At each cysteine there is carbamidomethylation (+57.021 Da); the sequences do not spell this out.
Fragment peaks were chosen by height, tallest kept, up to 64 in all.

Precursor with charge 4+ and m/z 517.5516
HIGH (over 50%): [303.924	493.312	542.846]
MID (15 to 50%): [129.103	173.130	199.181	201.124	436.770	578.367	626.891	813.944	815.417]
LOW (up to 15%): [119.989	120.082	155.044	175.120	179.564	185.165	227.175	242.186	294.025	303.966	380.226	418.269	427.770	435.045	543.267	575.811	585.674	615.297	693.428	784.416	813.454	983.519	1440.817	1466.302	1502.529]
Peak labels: 542.85: y(9)++; 493.31: y(8)++; 173.13: a(2)+; 815.42: b(7)+; 626.89: y(11)++; 578.37: y(10)++; 436.77: y(7)++; 201.12: b(2)+; 199.18: int(LL-CO); 813.45: y(14)++; 983.52: b(9)+; 380.23: y(6)++; 175.12: y(1)+; 418.27: y(11)+++; 227.18: int(LL); 242.19: int(LK); 427.77: y(7)-H2O++
Candidate sequences: {"SLLKEEDPAVLISEVLRR": "high"}
Mass error: +1.8 ppm
Intensity explained: 59%
Cleavages seen: 9 of 17
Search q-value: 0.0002
Protein match: Mitochondrial fission regulator 1-like (Mtfr1l, Q9CWE0)
Taxon: Mus musculus
Precursor neutral mass: 2066.177 Da
Order not shown by the fragments: S1-L2, L3-K4, E5-D7, S13-R17

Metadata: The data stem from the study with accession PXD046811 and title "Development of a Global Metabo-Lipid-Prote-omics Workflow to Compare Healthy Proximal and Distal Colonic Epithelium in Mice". Sample organism: Mus musculus. Conditions of this sample: genotype: wild type; health: healthy. Protease: trypsin. Acquired on Q Exactive HF-X with HCD.